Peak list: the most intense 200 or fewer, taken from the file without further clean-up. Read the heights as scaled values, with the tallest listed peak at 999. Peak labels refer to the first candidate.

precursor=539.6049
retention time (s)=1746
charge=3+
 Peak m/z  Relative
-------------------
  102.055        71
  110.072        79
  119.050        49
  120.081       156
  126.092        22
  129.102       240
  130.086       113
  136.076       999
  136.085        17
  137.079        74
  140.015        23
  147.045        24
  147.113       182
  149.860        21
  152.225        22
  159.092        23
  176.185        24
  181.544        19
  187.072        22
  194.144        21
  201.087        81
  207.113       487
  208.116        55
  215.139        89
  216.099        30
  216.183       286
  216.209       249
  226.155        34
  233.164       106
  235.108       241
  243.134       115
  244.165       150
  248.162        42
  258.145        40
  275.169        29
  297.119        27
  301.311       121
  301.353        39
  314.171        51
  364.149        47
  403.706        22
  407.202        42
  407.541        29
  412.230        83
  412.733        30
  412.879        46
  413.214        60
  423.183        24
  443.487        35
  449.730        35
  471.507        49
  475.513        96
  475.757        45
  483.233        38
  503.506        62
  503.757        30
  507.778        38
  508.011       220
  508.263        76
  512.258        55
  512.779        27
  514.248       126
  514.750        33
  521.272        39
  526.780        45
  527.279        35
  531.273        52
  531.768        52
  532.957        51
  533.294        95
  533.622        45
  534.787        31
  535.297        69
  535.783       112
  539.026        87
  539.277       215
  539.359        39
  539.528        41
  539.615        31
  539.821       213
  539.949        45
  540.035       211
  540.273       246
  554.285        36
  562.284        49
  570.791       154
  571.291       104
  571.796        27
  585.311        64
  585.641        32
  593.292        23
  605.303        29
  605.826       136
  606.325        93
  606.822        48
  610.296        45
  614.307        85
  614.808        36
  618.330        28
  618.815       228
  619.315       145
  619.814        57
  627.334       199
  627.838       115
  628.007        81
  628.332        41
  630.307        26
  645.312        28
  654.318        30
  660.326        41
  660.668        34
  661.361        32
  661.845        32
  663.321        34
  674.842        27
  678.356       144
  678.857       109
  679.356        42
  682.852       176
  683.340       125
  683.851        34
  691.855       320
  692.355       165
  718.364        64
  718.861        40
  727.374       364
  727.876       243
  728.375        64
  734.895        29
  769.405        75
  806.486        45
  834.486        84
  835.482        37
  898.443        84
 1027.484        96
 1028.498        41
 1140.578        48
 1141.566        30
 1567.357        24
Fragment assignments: y(1) +K 147.113, y(2) +Q 275.169, y(6) 769.405, y(7) +E 898.443, y(7)²⁺ 449.730, y(8) +E 1027.484, y(8)²⁺ 514.248, y(9) +L 1140.578, y(9)²⁺ 570.791, y(10)²⁺ +L 627.334, y(11)²⁺ +E 691.855, y(12)²⁺ +A 727.374, b(2) +YA 235.108, b(3) +E 364.149, b(9) 1141.566, y(1)-H2O 129.102, y(1)-NH3 130.086, y(2)-NH3 258.145, y(10)-H2O²⁺ 618.330, y(10)-NH3²⁺ 618.815, y(11)-H2O²⁺ 682.852, y(11)-NH3²⁺ 683.340, y(12)-H2O²⁺ 718.364, b(9)-H2O²⁺ 562.284, a(2) 207.113, internal AE 201.087, internal EL-CO 215.139, internal SQ 216.099, internal EL 243.134, internal AEL 314.171, imm E 102.055, imm H 110.072, imm Y 136.076, imm Y iso1 137.079, a(2) iso1 208.116, y(8)²⁺ iso1 514.750, y(9)²⁺ iso1 571.291, y(9)²⁺ iso2 571.796, y(10)-NH3²⁺ iso1 619.315, y(10)-NH3²⁺ iso2 619.814, y(10)²⁺ iso1 627.838, y(11)²⁺ iso1 692.355, y(12)-H2O²⁺ iso1 718.861, y(12)²⁺ iso1 727.876, y(12)²⁺ iso2 728.375
ID: YAELLEEHRNSQK (99%)
Elemental formula: C69H109N21O24; Monoisotopic mass: 1615.7954 Da; Share of listed intensity explained: 51%; Observed mass: 1615.793 Da

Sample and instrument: The analysed material came from Mus musculus. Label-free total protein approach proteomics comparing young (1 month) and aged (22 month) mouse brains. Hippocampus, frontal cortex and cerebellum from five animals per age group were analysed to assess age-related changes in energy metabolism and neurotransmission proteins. The sample: strain: C57BL/10J; extract: SDS lysate, MED FASP LysC and trypsin digest. Enzyme: trypsin. Spectra were acquired by HCD fragmentation; the instrument was Q Exactive HF.